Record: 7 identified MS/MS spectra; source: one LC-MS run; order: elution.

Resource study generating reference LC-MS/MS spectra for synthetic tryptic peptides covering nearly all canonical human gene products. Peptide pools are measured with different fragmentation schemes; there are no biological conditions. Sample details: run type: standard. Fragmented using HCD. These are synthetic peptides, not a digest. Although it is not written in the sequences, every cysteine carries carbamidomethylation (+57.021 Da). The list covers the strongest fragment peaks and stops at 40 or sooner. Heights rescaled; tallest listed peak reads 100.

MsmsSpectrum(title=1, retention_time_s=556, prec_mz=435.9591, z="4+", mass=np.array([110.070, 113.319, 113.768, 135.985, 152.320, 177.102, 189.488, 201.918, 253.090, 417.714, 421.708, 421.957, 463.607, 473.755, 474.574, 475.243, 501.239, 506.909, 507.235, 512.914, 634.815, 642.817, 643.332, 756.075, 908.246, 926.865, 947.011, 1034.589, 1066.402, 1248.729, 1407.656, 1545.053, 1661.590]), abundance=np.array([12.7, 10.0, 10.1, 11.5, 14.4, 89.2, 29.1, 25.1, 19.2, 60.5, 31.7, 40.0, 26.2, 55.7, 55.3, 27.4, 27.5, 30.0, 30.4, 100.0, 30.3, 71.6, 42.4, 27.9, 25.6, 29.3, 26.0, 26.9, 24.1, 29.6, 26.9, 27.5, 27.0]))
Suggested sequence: GFDHNSHLHNNHRR
Match confidence: high, 90%
Precursor mass error: -1.6 ppm; Order taken from the database: G1-F2, N5-H7, L8-R14
Ions assigned: 110.070 = immonium H, 177.102 = a2, 473.755 = y7^2, 474.574 = y11^3, 475.243 = internal-SHLH, 512.914 = y12^3, 642.817 = y10^2

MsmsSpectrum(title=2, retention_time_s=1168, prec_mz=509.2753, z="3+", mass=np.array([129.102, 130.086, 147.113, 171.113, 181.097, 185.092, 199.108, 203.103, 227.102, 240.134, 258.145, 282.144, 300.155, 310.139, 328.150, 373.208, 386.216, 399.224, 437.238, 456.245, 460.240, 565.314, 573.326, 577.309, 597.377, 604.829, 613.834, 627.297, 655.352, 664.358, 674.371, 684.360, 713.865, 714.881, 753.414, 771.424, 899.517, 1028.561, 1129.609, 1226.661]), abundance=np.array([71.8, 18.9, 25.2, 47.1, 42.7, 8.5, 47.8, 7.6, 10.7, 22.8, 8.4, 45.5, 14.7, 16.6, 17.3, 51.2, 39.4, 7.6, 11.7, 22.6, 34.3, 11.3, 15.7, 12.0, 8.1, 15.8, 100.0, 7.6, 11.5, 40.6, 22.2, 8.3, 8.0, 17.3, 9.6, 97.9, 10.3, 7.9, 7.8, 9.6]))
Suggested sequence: PTTPTEKPTISPEK
Match confidence: very high, 99%
Precursor mass error: +0.3 ppm; Order taken from the database: P12-E13
Ions assigned: 129.102 = y1-18, 130.086 = y1-17, 147.113 = y1, 171.113 = a2, 181.097 = b2-18, 185.092 = internal-SP, 199.108 = b2, 203.103 = internal-TT, 227.102 = internal-PE, 258.145 = y2-18, 282.144 = b3-18, 300.155 = b3, 310.139 = internal-PTE-18, 328.150 = internal-PTE, 373.208 = y3, 386.216 = y7^2, 399.224 = internal-PTIS, 456.245 = internal-PTEK, 460.240 = y4, 573.326 = y5, 577.309 = b11^2, 604.829 = y11-18^2, 613.834 = y11^2, 627.297 = b6, 655.352 = y12-18^2, 664.358 = y12^2, 674.371 = y6, 714.881 = y13^2, 753.414 = y7-18, 771.424 = y7, 899.517 = y8, 1028.561 = y9, 1129.609 = y10, 1226.661 = y11

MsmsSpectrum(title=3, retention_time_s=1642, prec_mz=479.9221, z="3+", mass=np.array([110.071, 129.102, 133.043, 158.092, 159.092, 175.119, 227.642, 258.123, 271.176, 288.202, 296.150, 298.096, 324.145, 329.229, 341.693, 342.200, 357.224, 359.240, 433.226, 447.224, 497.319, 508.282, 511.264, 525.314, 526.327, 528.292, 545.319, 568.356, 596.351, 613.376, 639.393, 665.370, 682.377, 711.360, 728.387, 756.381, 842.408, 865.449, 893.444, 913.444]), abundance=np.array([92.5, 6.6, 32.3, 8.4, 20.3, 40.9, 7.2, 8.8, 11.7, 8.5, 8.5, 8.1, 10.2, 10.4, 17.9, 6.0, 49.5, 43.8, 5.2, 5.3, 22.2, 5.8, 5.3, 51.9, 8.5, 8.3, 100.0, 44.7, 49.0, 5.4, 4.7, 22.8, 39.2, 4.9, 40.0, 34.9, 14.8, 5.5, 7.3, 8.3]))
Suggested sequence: RSLPAACHWALR
Match confidence: very high, 99%
Precursor mass error: -1.0 ppm; Order taken from the database: R1-L3
Ions assigned: 110.071 = immonium H, 133.043 = immonium C(cam), 158.092 = y1-17, 159.092 = immonium W, 175.119 = y1, 227.642 = b4^2, 258.123 = internal-WA, 271.176 = y2-17, 288.202 = y2, 296.150 = internal-HW-28, 298.096 = internal-CH, 324.145 = internal-HW, 329.229 = a3, 341.693 = y5^2, 357.224 = b3, 359.240 = y3, 447.224 = b8^2, 497.319 = a5, 508.282 = b5-17, 525.314 = b5, 528.292 = y4-17, 545.319 = y4, 568.356 = a6, 596.351 = b6, 682.377 = y5, 728.387 = a7, 756.381 = b7, 842.408 = y6, 865.449 = a8, 893.444 = b8, 913.444 = y7

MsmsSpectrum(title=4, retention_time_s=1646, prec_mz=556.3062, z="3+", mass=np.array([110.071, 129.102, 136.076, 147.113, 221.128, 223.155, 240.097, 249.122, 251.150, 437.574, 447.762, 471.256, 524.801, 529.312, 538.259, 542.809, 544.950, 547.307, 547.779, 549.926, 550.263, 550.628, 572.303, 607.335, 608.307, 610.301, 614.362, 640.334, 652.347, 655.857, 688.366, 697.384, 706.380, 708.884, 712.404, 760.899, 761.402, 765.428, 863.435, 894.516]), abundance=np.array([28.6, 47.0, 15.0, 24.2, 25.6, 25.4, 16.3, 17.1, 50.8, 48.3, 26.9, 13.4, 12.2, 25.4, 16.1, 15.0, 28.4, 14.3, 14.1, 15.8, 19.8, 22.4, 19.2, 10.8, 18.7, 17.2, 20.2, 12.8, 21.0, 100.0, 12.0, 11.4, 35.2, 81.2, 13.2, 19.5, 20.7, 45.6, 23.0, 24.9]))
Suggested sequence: HLLMDAQVQRSIQK
Match confidence: high, 90%
Precursor mass error: -1.0 ppm; Order taken from the database: M4-D5, A6-S11, I12-Q13
Ions assigned: 110.071 = immonium H, 129.102 = y1-18, 147.113 = y1, 223.155 = a2, 251.150 = b2, 529.312 = y9^2, 550.628 = precursor-17^3, 610.301 = b5, 614.362 = y5-17, 640.334 = b11^2, 652.347 = y11^2, 688.366 = b12-17^2, 708.884 = y12^2, 760.899 = b13^2, 761.402 = b13^2 M+1, 765.428 = y13^2

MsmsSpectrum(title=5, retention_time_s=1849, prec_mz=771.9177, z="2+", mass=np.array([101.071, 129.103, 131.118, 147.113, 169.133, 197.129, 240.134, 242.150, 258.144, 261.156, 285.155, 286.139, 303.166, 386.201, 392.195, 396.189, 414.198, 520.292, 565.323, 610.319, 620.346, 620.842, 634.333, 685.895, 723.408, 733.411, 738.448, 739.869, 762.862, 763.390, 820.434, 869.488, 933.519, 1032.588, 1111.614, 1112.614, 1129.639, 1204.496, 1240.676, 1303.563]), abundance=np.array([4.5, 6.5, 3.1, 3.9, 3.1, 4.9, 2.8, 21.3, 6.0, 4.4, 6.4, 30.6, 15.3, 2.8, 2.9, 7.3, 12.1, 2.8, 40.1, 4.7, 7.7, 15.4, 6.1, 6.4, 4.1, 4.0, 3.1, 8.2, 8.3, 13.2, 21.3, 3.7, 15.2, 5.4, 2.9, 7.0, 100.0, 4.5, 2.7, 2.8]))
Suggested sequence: GDLQPVISVNKMNK
Match confidence: very high, 99%
Precursor mass error: -1.8 ppm; Order taken from the database: G1-D2, S8-V9
Ions assigned: 101.071 = immonium Q, 129.103 = y1-18, 147.113 = y1, 169.133 = internal-PV-28, 197.129 = internal-PV, 242.150 = internal-LQ, 258.144 = a3, 261.156 = y2, 286.139 = b3, 386.201 = a4, 392.195 = y3, 396.189 = b4-18, 414.198 = b4, 520.292 = y4, 565.323 = y10^2, 610.319 = b6, 620.346 = y11-18^2, 620.842 = y11-17^2, 634.333 = y5, 685.895 = y12^2, 723.408 = b7, 820.434 = y7, 933.519 = y8, 1032.588 = y9, 1112.614 = y10-17, 1129.639 = y10, 1240.676 = y11-17

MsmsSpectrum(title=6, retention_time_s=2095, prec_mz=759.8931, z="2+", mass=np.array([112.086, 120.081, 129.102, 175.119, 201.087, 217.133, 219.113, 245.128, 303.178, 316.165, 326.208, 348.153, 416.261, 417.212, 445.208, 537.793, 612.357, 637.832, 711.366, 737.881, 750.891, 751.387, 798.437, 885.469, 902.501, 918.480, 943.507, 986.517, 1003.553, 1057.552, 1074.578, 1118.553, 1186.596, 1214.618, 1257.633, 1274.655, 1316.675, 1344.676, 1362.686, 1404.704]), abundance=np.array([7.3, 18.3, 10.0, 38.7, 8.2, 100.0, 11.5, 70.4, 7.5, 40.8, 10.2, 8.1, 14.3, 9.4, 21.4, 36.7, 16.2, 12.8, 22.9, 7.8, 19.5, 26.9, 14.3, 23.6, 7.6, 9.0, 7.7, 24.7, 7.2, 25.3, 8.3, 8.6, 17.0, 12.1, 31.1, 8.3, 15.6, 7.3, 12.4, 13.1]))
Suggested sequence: PFAEATSWGRLGAR
Match confidence: very high, 99%
Precursor mass error: -1.5 ppm; Order taken from the database: A5-T6, S7-R10, G12-A13
Ions assigned: 112.086 = immonium R-17, 120.081 = immonium F, 175.119 = y1, 201.087 = internal-AE, 217.133 = a2, 219.113 = internal-FA, 245.128 = b2, 303.178 = y3, 316.165 = b3, 348.153 = internal-FAE, 416.261 = y4, 417.212 = a4, 445.208 = b4, 537.793 = y10^2, 612.357 = y6-17, 637.832 = y12^2, 711.366 = y13^2, 750.891 = precursor-18^2, 751.387 = precursor-17^2, 798.437 = y7-17, 885.469 = y8-17, 902.501 = y8, 986.517 = y9-17, 1057.552 = y10-17, 1074.578 = y10, 1186.596 = y11-17, 1257.633 = y12-17, 1274.655 = y12, 1316.675 = a13, 1344.676 = b13, 1404.704 = y13-17

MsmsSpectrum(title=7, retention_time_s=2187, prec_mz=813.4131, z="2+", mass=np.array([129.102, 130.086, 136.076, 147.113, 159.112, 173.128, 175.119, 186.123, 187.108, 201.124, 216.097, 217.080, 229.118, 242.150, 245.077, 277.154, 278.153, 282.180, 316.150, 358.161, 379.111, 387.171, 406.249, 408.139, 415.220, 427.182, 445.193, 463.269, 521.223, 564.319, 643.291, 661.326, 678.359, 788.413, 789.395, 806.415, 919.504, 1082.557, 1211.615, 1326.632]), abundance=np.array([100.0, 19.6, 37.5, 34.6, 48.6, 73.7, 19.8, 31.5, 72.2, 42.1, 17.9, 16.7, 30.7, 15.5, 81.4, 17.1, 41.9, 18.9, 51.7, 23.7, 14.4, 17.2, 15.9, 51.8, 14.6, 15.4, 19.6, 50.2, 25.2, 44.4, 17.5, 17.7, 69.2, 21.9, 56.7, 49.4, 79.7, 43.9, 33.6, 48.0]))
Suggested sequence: VSIDEYLQNTGKMK
Match confidence: very high, 99%
Precursor mass error: -0.9 ppm; Order taken from the database: V1-S2
Ions assigned: 129.102 = y1-18, 130.086 = y1-17, 136.076 = immonium Y, 147.113 = y1, 159.112 = a2, 173.128 = internal-SI-28, 186.123 = internal-GK, 187.108 = b2, 201.124 = internal-SI, 216.097 = internal-NT, 217.080 = internal-DE-28, 229.118 = internal-ID, 242.150 = internal-LQ, 245.077 = internal-DE, 277.154 = internal-YL, 278.153 = y2, 282.180 = b3-18, 316.150 = internal-SID, 358.161 = internal-IDE, 406.249 = y3, 408.139 = internal-DEY, 415.220 = b4, 445.193 = internal-SIDE, 463.269 = y4, 521.223 = internal-IDEY, 564.319 = y5, 661.326 = y6-17, 678.359 = y6, 788.413 = y7-18, 789.395 = y7-17, 806.415 = y7, 919.504 = y8, 1082.557 = y9, 1211.615 = y10, 1326.632 = y11